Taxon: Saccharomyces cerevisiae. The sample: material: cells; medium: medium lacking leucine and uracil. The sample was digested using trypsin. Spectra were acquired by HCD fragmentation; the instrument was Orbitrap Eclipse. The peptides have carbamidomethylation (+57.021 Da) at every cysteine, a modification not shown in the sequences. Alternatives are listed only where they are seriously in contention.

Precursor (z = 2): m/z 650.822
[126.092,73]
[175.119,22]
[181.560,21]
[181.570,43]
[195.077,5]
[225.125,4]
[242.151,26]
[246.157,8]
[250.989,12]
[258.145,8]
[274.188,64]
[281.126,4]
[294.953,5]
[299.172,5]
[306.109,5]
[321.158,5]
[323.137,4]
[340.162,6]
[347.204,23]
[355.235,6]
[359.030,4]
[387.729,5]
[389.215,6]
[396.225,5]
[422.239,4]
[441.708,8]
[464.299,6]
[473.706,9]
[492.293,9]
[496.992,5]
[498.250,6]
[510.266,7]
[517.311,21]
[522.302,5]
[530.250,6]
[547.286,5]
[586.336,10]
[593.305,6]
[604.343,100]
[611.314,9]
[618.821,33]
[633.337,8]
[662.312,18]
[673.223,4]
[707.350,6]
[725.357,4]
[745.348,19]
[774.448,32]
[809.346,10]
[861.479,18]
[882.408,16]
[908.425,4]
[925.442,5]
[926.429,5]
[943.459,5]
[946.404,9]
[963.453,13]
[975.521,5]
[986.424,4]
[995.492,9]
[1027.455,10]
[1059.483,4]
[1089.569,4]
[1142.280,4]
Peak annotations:
  175.12 y1+
  274.19 y2+
  389.22 y3+
  662.31 y6+
  809.35 y7+
  946.40 y8+
  473.71 y8++
  1059.48 y9+
  530.25 y9++
  242.15 b2+
  355.24 b3+
  492.29 b4+
  1027.46 b9+
  745.35 y7-CH4SO+
  882.41 y8-CH4SO+
  441.71 y8-CH4SO++
  995.49 y9-CH4SO+
  498.25 y9-CH4SO++
  225.13 b2-NH3+
  340.16 b6-NH3++
  963.45 b9-CH4SO+
  464.30 a4+
  618.82 precursor-CH4SO++
  126.09 imm. K(ac)-NH3
Proposed sequence: AK[Acetyl]LHM[Oxidation]GTDDVR
Match confidence: confident
Monoisotopic mass: 1299.6241 Da
Matched intensity: 47%
Taxon: Saccharomyces cerevisiae
Measured neutral mass: 1299.629 Da
Residues the ladder does not order: A1-K2, G6-D8